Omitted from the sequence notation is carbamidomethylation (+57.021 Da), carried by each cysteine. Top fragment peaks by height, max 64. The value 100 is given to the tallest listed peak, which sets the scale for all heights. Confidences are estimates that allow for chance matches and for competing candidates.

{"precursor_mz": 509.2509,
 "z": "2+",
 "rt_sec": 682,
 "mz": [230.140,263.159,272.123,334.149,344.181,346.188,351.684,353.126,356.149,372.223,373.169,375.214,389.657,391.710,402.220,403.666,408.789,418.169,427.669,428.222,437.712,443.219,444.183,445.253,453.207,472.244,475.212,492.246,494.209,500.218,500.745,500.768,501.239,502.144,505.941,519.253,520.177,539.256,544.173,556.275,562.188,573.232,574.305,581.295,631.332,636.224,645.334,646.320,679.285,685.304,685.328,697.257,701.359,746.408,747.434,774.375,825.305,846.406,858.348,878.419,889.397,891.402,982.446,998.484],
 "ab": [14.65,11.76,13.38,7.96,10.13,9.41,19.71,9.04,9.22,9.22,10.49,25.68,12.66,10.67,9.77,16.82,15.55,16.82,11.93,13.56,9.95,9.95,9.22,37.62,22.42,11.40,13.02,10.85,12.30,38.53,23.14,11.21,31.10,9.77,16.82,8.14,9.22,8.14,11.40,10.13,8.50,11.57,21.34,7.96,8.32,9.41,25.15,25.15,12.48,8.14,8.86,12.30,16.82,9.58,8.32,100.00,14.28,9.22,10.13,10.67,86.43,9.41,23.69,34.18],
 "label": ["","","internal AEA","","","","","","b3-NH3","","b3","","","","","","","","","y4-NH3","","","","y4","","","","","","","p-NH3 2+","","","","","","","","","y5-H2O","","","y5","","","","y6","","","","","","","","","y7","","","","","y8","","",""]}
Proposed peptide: KDEAEAQAR [very high]
PTMs: none | Chemical formula: C40H68N14O17 | Theoretical neutral mass: 1016.4887 Da | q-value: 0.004 | Source protein: ATP synthase subunit b (atpF, A0A0H3C3F7) | Location: 78-86 | Organism: Caulobacter vibrioides | Neutral mass: 1016.487 Da | Peptide ends: one end was not made by the enzyme

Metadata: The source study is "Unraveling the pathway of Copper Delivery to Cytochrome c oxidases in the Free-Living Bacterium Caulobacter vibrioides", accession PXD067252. The sample was obtained from Caulobacter vibrioides NA1000. Sample details: strain: NA1000; material: whole cells. The proteins were cleaved with trypsin. Instrument: timsTOF Pro.